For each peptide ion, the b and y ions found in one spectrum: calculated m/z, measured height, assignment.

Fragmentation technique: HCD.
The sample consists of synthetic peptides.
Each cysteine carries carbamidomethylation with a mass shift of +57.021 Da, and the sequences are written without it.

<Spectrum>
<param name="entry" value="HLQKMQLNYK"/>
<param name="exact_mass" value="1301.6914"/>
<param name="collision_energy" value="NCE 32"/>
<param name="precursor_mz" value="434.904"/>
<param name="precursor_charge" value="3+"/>
<mzs>147.113 251.150 254.156 310.176 319.676 333.184 379.209 383.705 424.219 440.247 462.752 497.269 507.304 526.781 537.303 578.800 583.324 638.344 665.362 766.403 796.402 879.487 924.497 993.530</mzs>
<intensities>547 999 28 486 186 11 368 62 441 72 110 113 220 45 450 48 155 30 349 57 303 35 174 28</intensities>
<assignment>"y1" "b2" "b4(2+)" "y2" "b5(2+)" "y5(2+)" "b3" "b6(2+)" "y3" "b7(2+)" "y7(2+)" "b8(2+)" "b4" "y8(2+)" "y4" "b9(2+)" "y9(2+)" "b5" "y5" "b6" "y6" "b7" "y7" "b8"</assignment>
</Spectrum>

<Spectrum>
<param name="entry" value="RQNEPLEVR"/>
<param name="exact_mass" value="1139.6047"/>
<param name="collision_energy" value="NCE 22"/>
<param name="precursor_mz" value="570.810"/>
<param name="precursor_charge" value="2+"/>
<mzs>175.119 274.187 528.253 613.367 867.432 966.500 984.511</mzs>
<intensities>131 999 169 171 790 94 54</intensities>
<assignment>"y1" "y2" "b4" "y5" "b7" "b8" "y8"</assignment>
</Spectrum>

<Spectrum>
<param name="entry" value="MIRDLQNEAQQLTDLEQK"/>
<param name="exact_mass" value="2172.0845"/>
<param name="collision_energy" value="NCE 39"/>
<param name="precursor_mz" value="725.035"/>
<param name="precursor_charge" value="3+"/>
<mzs>147.113 201.120 245.132 275.171 401.233 404.214 436.226 500.748 516.260 517.298 629.344 632.325 733.373 757.403 846.457 871.445 974.515 1000.488 1071.525 1173.611 1199.584</mzs>
<intensities>719 367 215 520 170 293 236 202 475 423 349 410 622 999 423 656 176 488 314 98 213</intensities>
<assignment>"y1" "b3(2+)" "b2" "y2" "b3" "y3" "b7(2+)" "b8(2+)" "b4" "y4" "b5" "y5" "y6" "b6" "y7" "b7" "y8" "b8" "b9" "y10" "b10"</assignment>
</Spectrum>

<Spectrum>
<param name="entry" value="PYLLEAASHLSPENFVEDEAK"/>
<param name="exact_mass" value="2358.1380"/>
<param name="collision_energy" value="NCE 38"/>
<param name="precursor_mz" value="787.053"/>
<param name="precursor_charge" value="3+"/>
<mzs>147.113 218.150 261.123 296.135 347.193 374.207 462.219 487.292 491.753 589.272 591.262 591.811 616.334 687.371 690.330 757.860 758.408 837.399 845.440 872.413 951.442 982.499 993.476 1050.018 1080.484 1095.583 1131.550 1177.537 1182.615 1264.569 1377.653 1514.712 1601.744</mzs>
<intensities>157 241 999 50 96 415 184 55 51 28 223 14 37 43 115 25 31 71 39 14 76 22 20 12 28 16 11 210 22 162 68 19 10</intensities>
<assignment>"y1" "y2" "b2" "y5(2+)" "y3" "b3" "y4" "b4" "b9(2+)" "y10(2+)" "y5" "b11(2+)" "b5" "b6" "y6" "y13(2+)" "b7" "y7" "b8" "y16(2+)" "y8" "b9" "y18(2+)" "y19(2+)" "y9" "b10" "y20(2+)" "y10" "b11" "y11" "y12" "y13" "y14"</assignment>
</Spectrum>

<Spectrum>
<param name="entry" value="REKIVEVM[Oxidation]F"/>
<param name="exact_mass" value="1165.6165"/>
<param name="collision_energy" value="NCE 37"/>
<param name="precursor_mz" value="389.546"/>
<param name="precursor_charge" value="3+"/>
<mzs>166.086 264.169 286.151 313.122 313.703 378.224 414.246 427.758 527.330 626.398 755.441</mzs>
<intensities>991 108 391 30 124 174 999 135 243 272 502</intensities>
<assignment>"y1" "b4(2+)" "b2" "y2" "b5(2+)" "b6(2+)" "b3" "b7(2+)" "b4" "b5" "b6"</assignment>
</Spectrum>

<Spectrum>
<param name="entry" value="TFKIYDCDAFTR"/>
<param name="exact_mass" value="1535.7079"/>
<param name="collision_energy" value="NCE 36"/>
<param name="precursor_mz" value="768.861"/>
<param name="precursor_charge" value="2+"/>
<mzs>175.119 249.123 276.167 377.218 423.235 490.302 494.272 609.299 644.803 653.366 718.337 884.357 1047.420 1160.504 1288.599</mzs>
<intensities>133 108 144 57 43 238 474 59 63 21 6 312 999 625 125</intensities>
<assignment>"y1" "b2" "y2" "b3" "y3" "b4" "y4" "y5" "y10(2+)" "b5" "y11(2+)" "y7" "y8" "y9" "y10"</assignment>
</Spectrum>

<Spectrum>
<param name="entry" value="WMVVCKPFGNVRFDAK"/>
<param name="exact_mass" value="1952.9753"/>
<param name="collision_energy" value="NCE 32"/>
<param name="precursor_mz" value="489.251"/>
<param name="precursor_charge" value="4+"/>
<mzs>147.113 218.150 318.127 384.205 417.195 425.233 426.903 453.743 480.245 480.247 513.270 516.264 527.277 546.292 575.804 589.973 636.346 639.851 719.867 735.415 769.401 811.410 818.935 849.458 906.479 1053.548 1150.600 1278.695</mzs>
<intensities>246 699 141 111 41 14 20 48 140 140 176 29 150 256 999 199 37 264 293 39 260 15 53 23 107 61 249 13</intensities>
<assignment>"y1" "y2" "b2" "y10(3+)" "b3" "y7(2+)" "y11(3+)" "y8(2+)" "y4" "y12(3+)" "y13(3+)" "b4" "y9(2+)" "y14(3+)" "y10(2+)" "y15(3+)" "y5" "y11(2+)" "y12(2+)" "y6" "y13(2+)" "b13(2+)" "y14(2+)" "y7" "y8" "y9" "y10" "y11"</assignment>
</Spectrum>

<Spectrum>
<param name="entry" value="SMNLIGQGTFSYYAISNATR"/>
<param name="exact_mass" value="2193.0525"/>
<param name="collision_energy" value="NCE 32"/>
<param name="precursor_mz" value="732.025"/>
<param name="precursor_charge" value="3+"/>
<mzs>175.119 219.080 333.123 347.204 446.207 461.247 548.279 559.291 661.363 732.400 895.463 902.440 1058.526 1145.559 1292.627</mzs>
<intensities>83 49 144 19 120 50 215 47 152 999 165 18 55 68 39</intensities>
<assignment>"y1" "b2" "b3" "y3" "b4" "y4" "y5" "b5" "y6" "y7" "y8" "b9" "y9" "y10" "y11"</assignment>
</Spectrum>

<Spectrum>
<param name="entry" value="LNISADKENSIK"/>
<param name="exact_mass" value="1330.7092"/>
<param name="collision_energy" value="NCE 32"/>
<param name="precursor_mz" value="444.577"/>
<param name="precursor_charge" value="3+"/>
<mzs>147.113 228.134 260.197 359.708 417.222 452.740 461.272 496.256 552.798 590.314 609.820 718.409 833.436 904.473 991.505</mzs>
<intensities>999 939 197 197 220 231 179 967 389 385 399 333 293 256 632</intensities>
<assignment>"y1" "b2" "y2" "y6(2+)" "y7(2+)" "y8(2+)" "y4" "y9(2+)" "y10(2+)" "y5" "y11(2+)" "y6" "y7" "y8" "y9"</assignment>
</Spectrum>

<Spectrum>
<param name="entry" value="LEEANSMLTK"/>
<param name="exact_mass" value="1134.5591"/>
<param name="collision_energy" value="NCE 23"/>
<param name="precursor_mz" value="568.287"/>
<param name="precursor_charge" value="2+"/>
<mzs>147.113 243.134 248.160 347.184 361.245 372.177 382.702 443.214 447.223 492.285 511.745 557.257 579.317 644.289 693.360 764.397 775.329 888.413 893.440 989.461 1022.482</mzs>
<intensities>83 779 86 7 56 119 5 49 44 32 57 21 63 11 140 240 11 22 999 13 149</intensities>
<assignment>"y1" "b2" "y2" "y6(2+)" "y3" "b3" "y7(2+)" "b4" "y8(2+)" "y4" "y9(2+)" "b5" "y5" "b6" "y6" "y7" "b7" "b8" "y8" "b9" "y9"</assignment>
</Spectrum>

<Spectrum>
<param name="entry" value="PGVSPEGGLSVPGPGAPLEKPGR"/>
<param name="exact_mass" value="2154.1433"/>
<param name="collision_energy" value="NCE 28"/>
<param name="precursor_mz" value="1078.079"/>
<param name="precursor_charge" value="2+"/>
<mzs>155.081 175.119 232.140 254.150 329.193 341.182 438.235 457.288 567.277 586.331 588.330 624.299 681.320 794.404 794.944 796.468 867.505 881.436 907.992 924.526 951.508 962.512 980.505 1001.042 1021.579 1029.553 1078.600 1134.579 1175.653 1274.722 1359.690 1361.754 1474.838 1531.859 1588.881 1698.870 1717.923 1814.976 1826.965</mzs>
<intensities>4 3 2 5 37 13 3 22 15 5 2 4 5 18 1 28 2 15 30 1 19 35 49 3 10 5 999 4 160 11 8 18 3 3 7 2 1 6 3</intensities>
<assignment>"b2" "y1" "y2" "b3" "y3" "b4" "b5" "y4" "b6" "y5" "y12(2+)" "b7" "b8" "b9" "y17(2+)" "y7" "y8" "b10" "y19(2+)" "y9" "y20(2+)" "b21(2+)" "b11" "y21(2+)" "y10" "y22(2+)" "y11" "b13" "y12" "y13" "b16" "y14" "y15" "y16" "y17" "b19" "y18" "y19" "b20"</assignment>
</Spectrum>